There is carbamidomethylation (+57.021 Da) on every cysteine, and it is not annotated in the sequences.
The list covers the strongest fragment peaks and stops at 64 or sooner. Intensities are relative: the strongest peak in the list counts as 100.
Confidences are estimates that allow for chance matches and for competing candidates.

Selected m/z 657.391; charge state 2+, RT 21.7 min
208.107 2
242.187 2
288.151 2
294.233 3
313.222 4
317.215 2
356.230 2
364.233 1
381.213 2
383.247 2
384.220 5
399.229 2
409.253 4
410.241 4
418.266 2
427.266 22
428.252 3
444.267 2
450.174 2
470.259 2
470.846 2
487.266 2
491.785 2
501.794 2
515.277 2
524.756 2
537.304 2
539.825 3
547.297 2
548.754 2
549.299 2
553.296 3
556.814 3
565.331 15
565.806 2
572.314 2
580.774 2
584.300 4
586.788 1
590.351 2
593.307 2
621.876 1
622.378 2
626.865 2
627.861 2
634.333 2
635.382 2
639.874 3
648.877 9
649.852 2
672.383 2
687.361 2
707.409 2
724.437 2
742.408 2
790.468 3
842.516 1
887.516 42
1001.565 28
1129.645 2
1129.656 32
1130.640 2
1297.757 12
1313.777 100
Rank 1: ALKNPSLTATVAK (confidence 99%)
PTMs: none
Formula: C58H104N16O18
Theoretical neutral mass: 1312.7715 Da
Share of listed intensity explained: 75%
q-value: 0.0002
Protein's organism: Caulobacter vibrioides
Measured neutral mass: 1312.767 Da
Order not fixed by the main ion series: S6-L7, T8-A9, V11-K13
Peaks accounted for: 242.187 -> int(LK), 313.222 -> b3, 317.215 -> y3, 356.230 -> int(LKN), 409.253 -> b4-H2O, 410.241 -> b4-NH3, 418.266 -> y4, 427.266 -> b4, 444.267 -> y9(2+), 470.259 -> int(PSLTA), 556.814 -> y11-NH3(2+), 565.331 -> y11(2+), 590.351 -> y6, 621.876 -> y12(2+), 622.378 -> y12(2+) isotope, 648.877 -> p-NH3(2+), 707.409 -> b7-NH3, 724.437 -> b7, 790.468 -> y8, 887.516 -> y9, 1001.565 -> y10, 1129.656 -> y11, 1313.777 -> p

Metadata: This sample is of Caulobacter vibrioides NA1000 origin. The digest was prepared with trypsin. The measurements were made on timsTOF Pro.